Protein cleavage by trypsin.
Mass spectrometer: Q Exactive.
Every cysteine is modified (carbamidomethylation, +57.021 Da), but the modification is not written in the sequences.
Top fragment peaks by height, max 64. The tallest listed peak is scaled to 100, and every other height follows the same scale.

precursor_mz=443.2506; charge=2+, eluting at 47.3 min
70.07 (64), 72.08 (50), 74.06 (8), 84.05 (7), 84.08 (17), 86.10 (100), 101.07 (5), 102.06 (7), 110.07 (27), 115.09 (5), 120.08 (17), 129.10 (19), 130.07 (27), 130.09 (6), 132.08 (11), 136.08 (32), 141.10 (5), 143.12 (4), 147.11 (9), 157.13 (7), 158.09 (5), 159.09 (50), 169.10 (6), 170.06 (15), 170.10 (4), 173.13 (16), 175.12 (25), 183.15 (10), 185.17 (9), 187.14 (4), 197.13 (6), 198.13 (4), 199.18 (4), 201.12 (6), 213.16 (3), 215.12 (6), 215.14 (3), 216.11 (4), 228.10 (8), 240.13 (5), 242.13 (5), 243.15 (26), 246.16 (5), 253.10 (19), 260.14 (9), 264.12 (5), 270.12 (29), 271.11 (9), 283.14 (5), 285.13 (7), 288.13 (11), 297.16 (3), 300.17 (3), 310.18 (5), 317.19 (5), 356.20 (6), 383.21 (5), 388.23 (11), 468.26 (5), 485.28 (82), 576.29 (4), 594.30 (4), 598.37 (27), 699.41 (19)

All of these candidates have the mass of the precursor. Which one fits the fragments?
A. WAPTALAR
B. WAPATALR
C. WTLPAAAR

WTLPAAAR, listed as C. b and y ions with a match: 3 for A, 2 for B and 9 for C.

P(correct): 99%
Assigned peaks:
175.12: y1
246.16: y2
317.19: y3
388.23: y4
485.28: y5
243.15: y5++
598.37: y6
699.41: y7
288.13: b2
158.09: y1-NH3
300.17: y3-NH3
468.26: y5-NH3
270.12: b2-H2O
383.21: b3-H2O
260.14: a2
141.10: internal-PA-CO
169.10: internal-PA
187.14: internal-TL-CO
197.13: internal-TL-H2O
215.14: internal-TL
240.13: internal-PAA
70.07: imm P
74.06: imm T
86.10: imm L/I
159.09: imm W